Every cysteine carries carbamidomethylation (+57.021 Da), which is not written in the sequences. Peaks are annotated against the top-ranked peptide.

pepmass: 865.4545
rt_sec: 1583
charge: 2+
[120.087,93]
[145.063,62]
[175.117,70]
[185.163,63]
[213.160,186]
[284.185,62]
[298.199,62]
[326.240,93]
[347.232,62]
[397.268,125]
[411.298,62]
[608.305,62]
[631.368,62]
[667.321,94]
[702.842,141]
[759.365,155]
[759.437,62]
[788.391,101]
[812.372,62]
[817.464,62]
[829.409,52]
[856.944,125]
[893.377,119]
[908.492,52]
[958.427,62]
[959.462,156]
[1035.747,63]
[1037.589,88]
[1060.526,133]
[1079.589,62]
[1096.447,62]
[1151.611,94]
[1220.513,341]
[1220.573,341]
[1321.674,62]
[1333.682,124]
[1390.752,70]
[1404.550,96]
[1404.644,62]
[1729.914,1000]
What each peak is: 175.117 = y1 +R | 788.391 = y6 | 959.462 = y8 +GN | 1060.526 = y9 +T | 1220.513 = y10 +C | 667.321 = y11²⁺ +L | 1404.644 = y12 +A | 702.842 = y12²⁺ | 759.365 = y13²⁺ +L | 213.160 = b2 +LV | 326.240 = b3 +L | 1321.674 = b12 | 185.163 = a2 | 856.944 = parent-NH3²⁺
Rank 1: LVLALCTGNHELYAR
Reliability: 0.99
Modifications: only the fixed ones
Theoretical neutral mass: 1728.8981 Da
Error: -2.1 ppm
Share of listed intensity explained: 36%
Protein: FERM domain-containing protein (T265_01853, A0A074ZYC4)
Residues: 731-745
Observed mass: 1728.894 Da

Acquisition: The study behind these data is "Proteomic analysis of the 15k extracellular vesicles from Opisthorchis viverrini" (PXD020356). Sample: Opisthorchis viverrini. The study characterises the proteome of the larger extracellular vesicles (microvesicles pelleting at 15,000 g) released by the liver fluke Opisthorchis viverrini. Vesicles were split into surface-exposed peptides, luminal cargo and membrane-associated proteins, and each fraction was analysed by LC-MS/MS. Sample details: material: extracellular vesicles pelleting at 15,000 g (microvesicles); extract: EV cargo (luminal) proteins. The proteins underwent trypsin digestion. The experiment used TripleTOF 6600 as its mass spectrometer.